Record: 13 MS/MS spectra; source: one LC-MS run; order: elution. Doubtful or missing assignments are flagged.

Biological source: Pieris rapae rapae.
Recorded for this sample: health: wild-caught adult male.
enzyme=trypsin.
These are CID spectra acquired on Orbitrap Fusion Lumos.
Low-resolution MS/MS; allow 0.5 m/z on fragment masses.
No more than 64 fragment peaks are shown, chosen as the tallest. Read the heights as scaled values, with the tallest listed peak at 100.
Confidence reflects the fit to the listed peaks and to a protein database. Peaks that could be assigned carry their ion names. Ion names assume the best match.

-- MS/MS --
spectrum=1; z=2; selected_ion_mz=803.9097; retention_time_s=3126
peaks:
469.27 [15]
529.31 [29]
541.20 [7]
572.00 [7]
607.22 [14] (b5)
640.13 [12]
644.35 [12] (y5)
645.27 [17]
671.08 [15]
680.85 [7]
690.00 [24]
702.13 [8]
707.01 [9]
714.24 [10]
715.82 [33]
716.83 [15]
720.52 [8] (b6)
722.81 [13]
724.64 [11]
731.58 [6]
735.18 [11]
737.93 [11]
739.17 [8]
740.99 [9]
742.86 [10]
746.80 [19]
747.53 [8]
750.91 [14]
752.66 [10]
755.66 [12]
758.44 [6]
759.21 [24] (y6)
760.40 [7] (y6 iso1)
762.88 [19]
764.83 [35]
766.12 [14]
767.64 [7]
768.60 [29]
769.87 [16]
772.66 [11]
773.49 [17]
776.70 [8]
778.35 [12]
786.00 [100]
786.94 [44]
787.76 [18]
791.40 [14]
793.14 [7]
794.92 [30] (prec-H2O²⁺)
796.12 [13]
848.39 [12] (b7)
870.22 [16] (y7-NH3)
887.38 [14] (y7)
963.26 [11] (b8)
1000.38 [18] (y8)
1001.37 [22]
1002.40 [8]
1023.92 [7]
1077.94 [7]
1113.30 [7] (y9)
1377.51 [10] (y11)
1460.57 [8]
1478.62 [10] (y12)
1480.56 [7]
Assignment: KTTYIIQN[Deamidated]GNYYK, probability 0.90
Elemental formula: C74H111N17O23
Explained intensity: 20%
Cleavages seen: 7 of 12

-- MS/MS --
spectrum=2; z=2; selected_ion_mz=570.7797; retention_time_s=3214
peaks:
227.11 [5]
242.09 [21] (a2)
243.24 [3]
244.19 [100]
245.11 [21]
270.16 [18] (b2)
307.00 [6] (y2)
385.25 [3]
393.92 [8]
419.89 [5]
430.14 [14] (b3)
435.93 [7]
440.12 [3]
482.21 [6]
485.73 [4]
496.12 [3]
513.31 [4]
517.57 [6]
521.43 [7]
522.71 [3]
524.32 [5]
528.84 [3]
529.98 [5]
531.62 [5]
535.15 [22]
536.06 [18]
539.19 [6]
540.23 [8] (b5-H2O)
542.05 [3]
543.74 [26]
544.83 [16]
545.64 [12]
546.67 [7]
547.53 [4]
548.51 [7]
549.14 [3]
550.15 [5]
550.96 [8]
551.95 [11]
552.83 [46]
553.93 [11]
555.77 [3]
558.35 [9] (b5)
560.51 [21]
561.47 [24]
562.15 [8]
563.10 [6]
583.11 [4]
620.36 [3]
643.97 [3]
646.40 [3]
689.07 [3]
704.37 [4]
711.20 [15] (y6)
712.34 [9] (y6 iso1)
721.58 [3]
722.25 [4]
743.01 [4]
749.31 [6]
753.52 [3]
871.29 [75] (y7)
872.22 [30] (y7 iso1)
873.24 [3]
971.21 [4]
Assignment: [Carbamidomethyl]-IVC[Carbamidomethyl]GAYLC[Carbamidomethyl]K, probability 0.85
Elemental formula: C49H81N13O14S2
Explained intensity: 28%
Cleavages seen: 4 of 8

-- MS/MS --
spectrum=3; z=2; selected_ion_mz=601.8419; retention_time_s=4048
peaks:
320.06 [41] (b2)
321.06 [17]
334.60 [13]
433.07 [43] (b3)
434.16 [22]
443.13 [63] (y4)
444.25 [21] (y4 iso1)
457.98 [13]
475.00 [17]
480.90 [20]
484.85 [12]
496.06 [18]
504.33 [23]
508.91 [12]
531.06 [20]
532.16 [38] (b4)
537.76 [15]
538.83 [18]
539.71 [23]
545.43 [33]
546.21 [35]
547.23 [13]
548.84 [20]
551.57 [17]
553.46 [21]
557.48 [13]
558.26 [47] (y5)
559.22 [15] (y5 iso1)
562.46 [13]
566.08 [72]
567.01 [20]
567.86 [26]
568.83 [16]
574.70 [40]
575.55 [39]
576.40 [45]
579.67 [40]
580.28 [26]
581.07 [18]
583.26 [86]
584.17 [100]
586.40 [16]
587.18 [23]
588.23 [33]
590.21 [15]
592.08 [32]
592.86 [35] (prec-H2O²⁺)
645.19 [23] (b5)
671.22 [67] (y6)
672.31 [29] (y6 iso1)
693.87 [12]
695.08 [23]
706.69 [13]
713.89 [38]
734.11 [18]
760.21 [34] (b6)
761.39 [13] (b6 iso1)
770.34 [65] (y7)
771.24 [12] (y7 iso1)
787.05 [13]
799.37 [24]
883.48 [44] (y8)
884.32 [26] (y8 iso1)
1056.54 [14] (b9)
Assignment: [Carbamidomethyl]-VYLVLDPQAK, probability 0.70

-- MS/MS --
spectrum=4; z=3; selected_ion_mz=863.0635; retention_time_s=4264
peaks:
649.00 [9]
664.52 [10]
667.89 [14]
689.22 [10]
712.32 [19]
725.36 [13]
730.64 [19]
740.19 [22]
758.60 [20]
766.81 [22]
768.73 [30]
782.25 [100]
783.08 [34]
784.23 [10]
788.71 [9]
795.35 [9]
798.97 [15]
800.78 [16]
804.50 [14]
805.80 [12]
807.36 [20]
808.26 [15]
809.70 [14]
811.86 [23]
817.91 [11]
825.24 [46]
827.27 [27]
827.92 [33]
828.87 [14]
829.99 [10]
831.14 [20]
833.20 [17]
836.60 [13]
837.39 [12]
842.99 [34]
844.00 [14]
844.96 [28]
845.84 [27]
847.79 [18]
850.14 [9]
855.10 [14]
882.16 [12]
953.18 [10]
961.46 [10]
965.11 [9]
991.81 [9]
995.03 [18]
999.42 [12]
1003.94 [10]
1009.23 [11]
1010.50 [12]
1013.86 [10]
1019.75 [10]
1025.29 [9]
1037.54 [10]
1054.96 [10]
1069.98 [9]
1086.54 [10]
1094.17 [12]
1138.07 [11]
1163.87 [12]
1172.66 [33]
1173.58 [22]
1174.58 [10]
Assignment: not identified

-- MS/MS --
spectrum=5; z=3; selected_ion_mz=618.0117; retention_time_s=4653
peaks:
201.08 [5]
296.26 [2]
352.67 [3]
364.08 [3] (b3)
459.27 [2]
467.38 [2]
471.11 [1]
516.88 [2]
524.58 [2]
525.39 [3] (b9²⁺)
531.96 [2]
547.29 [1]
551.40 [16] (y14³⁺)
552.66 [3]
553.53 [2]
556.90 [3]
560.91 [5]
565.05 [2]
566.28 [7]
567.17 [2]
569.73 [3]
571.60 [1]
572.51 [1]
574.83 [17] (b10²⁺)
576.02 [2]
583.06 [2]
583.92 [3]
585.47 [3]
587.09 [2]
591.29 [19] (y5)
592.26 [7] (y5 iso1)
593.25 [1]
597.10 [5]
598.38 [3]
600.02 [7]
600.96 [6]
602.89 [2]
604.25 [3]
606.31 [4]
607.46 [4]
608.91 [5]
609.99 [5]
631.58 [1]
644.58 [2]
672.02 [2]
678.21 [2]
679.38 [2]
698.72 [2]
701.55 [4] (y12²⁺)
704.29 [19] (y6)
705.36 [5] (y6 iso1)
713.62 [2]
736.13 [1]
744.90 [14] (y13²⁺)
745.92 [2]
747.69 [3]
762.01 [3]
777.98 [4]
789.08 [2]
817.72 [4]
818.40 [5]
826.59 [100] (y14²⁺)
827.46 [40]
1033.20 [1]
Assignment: SIYSNLKENVLPYIAK, probability 0.99
Elemental formula: C86H138N20O25
Explained intensity: 53%
Cleavages seen: 6 of 15
Peptide ends: one end was not made by the enzyme

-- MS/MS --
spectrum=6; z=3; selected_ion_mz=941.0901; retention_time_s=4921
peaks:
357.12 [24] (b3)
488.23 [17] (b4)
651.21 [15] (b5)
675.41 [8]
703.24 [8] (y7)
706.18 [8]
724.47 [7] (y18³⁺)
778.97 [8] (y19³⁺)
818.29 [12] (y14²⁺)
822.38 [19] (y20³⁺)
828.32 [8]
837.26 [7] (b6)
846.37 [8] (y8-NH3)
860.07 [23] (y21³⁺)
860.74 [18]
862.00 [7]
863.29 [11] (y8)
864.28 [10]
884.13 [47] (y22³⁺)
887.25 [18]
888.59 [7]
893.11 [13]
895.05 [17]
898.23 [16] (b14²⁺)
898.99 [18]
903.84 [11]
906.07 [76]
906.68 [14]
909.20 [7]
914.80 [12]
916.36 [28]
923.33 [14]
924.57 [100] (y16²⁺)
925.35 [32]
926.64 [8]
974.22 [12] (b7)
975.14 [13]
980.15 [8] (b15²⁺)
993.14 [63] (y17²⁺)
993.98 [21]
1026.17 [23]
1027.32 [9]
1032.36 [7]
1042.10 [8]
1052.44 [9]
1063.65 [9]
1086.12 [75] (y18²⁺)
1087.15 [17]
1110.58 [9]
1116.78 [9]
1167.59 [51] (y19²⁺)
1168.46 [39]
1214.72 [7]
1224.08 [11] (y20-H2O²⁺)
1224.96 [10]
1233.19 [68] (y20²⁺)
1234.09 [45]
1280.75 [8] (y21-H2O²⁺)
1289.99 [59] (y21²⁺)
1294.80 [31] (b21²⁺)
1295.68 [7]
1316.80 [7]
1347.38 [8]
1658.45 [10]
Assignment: [Carbamidomethyl]-DAIMYWHPDLTEEHYC[Carbamidomethyl]VGALESK, probability 0.70

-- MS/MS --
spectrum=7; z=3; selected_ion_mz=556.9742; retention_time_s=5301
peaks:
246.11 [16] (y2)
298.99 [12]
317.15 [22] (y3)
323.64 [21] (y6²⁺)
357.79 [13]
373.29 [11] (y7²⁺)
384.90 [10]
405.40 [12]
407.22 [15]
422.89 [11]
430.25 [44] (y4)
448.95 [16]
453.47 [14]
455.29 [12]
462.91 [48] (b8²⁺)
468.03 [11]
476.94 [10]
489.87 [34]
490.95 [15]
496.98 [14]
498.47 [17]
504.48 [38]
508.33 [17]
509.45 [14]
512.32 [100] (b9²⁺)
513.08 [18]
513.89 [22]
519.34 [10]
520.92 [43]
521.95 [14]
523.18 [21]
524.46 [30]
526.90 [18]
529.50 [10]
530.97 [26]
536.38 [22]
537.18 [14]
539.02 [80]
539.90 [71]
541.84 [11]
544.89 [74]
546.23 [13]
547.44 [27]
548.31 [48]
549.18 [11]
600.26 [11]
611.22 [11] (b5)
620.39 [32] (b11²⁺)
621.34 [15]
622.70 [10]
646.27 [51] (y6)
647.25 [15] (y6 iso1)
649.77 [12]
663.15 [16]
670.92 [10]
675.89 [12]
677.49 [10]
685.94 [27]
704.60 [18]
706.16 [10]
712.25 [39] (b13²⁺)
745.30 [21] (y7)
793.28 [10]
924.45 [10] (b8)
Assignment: TLQHMISLVTN[Deamidated]LAAR, probability 0.99
Elemental formula: C72H125N21O22S
Explained intensity: 30%
Cleavages seen: 6 of 14

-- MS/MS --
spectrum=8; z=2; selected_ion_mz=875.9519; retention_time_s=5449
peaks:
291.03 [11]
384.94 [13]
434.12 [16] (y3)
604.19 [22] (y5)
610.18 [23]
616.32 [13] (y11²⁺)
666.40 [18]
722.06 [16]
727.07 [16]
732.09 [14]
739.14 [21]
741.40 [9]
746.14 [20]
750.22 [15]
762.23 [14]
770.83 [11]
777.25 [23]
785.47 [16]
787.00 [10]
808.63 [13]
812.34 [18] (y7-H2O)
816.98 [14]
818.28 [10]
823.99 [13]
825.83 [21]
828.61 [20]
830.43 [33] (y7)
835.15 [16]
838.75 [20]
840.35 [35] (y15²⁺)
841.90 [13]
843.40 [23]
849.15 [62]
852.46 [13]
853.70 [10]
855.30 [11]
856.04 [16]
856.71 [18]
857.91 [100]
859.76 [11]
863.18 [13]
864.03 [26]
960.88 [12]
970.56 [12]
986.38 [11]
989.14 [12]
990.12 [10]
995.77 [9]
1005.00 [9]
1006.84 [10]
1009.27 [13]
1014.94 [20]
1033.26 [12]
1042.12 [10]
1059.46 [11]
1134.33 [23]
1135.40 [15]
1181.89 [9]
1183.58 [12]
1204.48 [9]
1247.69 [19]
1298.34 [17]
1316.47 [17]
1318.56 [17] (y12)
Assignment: AC[Carbamidomethyl]LSSLSNSLIAVMQR picked at isotope +1, probability 0.40

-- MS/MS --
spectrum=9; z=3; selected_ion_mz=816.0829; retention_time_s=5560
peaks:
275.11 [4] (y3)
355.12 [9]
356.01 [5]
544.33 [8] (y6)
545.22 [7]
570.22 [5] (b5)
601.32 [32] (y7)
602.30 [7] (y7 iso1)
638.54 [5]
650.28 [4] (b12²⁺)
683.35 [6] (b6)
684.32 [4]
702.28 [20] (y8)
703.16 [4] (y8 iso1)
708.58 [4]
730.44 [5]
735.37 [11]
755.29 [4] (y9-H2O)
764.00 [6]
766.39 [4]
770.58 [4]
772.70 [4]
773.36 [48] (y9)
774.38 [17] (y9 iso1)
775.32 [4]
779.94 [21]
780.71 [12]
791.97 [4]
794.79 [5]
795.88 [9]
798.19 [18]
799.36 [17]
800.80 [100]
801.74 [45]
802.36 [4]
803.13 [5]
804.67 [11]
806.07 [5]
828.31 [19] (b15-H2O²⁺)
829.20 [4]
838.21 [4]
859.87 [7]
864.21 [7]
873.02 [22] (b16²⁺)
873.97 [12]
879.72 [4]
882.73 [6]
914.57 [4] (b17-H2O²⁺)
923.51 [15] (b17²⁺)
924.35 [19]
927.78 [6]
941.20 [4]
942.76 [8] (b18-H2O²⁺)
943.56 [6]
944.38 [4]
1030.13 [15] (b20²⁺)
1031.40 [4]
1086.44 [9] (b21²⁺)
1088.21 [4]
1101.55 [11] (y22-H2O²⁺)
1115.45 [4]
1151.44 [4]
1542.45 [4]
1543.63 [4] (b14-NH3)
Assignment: LIVN[Deamidated]EIGDDSIEC[Carbamidomethyl]TIATGGVIGAK, probability 0.85
Elemental formula: C104H176N26O39S
Explained intensity: 38%
Cleavages seen: 9 of 23

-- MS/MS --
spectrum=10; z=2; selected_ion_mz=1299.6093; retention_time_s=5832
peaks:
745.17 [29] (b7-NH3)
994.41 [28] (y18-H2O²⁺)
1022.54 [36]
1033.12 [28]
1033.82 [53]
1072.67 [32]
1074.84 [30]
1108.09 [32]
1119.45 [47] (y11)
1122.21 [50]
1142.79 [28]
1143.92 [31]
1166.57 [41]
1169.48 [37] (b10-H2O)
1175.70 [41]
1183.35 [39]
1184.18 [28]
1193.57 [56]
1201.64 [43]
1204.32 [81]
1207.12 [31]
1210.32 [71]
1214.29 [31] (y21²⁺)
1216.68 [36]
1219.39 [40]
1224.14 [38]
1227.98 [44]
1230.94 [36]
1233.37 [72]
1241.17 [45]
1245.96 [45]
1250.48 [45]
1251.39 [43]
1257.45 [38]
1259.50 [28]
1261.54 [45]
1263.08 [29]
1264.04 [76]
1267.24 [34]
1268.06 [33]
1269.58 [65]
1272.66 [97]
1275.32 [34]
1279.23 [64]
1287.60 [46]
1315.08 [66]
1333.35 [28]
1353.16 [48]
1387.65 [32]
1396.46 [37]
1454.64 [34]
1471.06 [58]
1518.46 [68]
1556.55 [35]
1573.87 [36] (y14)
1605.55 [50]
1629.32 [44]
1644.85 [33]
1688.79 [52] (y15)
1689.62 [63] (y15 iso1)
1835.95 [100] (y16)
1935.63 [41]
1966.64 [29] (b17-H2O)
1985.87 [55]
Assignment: LGC[Carbamidomethyl]FNAVFDYYQSNFGTPNLAAK picked at isotope +1, probability 0.60

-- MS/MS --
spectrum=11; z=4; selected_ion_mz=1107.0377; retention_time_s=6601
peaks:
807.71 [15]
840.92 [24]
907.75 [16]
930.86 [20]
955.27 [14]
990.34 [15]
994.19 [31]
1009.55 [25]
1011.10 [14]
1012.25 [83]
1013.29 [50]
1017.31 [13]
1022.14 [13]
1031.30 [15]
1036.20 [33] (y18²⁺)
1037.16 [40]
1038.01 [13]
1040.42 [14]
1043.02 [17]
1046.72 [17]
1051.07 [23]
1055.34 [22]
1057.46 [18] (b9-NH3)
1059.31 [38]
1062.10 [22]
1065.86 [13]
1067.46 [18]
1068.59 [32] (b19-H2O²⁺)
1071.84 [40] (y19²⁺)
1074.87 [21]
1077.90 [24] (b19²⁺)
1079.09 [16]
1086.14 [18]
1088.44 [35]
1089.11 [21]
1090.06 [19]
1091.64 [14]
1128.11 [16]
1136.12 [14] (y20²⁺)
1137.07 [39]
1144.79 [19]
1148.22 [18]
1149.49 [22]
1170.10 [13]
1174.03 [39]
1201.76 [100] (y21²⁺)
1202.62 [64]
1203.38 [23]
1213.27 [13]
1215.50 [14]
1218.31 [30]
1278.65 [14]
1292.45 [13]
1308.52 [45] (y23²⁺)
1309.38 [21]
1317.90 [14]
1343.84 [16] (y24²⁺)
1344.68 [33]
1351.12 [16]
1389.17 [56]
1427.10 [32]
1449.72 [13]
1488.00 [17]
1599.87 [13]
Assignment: LMNC[Carbamidomethyl]VLDVESDTFTLANVMEAPLLQNKEDVEDIC[Carbamidomethyl]ISAVK picked at isotope +1, probability 0.50; LMN[Deamidated]C[Carbamidomethyl]VLDVESDTFTLANVMEAPLLQNKEDVEDIC[Carbamidomethyl]ISAVK, probability 0.05; LMNC[Carbamidomethyl]VLDVESDTFTLAN[Deamidated]VMEAPLLQNKEDVEDIC[Carbamidomethyl]ISAVK, probability 0.05
A deamidated peptide is hard to tell from a heavier isotope of the unmodified one.

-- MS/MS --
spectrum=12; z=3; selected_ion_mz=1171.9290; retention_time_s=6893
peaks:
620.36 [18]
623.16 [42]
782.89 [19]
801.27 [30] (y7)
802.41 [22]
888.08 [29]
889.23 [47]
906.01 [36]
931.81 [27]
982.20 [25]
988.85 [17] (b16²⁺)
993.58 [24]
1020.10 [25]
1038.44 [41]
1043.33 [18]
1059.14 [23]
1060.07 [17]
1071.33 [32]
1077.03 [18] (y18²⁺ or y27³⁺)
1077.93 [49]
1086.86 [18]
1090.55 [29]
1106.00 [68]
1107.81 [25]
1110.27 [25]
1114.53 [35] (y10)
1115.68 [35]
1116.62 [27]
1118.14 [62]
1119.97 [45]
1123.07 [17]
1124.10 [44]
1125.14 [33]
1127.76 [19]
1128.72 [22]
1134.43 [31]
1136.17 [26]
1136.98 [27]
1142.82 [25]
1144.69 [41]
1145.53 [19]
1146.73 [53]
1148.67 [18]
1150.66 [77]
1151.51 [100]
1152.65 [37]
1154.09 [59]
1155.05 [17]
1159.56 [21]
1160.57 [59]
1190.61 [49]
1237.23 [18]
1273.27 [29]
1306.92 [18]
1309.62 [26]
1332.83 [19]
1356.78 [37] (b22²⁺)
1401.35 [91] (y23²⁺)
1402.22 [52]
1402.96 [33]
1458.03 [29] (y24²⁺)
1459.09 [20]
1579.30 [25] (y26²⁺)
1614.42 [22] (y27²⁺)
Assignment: VWAEIIPEFLYDC[Carbamidomethyl]NKPFFETLVPTIDTVR picked at isotope +1, probability 0.45

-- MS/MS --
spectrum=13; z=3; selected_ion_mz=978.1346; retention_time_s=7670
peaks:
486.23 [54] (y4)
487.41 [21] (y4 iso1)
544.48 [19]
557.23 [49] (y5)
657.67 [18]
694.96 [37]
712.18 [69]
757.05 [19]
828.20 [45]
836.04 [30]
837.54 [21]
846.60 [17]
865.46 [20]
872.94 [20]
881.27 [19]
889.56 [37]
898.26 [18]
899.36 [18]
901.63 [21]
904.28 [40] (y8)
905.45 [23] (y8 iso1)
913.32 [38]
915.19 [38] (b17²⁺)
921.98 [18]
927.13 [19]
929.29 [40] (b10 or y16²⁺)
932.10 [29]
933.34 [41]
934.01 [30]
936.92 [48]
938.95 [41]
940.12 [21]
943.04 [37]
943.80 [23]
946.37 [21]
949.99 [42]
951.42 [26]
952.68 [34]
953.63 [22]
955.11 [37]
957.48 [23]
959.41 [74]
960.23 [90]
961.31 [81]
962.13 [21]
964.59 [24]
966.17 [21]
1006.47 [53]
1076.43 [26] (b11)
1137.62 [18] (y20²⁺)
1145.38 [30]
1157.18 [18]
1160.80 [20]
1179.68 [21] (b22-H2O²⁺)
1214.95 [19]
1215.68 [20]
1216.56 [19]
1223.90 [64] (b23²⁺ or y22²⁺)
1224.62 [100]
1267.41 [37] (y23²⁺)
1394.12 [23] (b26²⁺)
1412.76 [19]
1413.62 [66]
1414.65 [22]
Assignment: DANVSGN[Deamidated]GNVFYNNFVDSLFSLAPELK, probability 0.45; DAN[Deamidated]VSGNGNVFYNNFVDSLFSLAPELK, probability 0.20
Positional isomers that this scan does not fully resolve.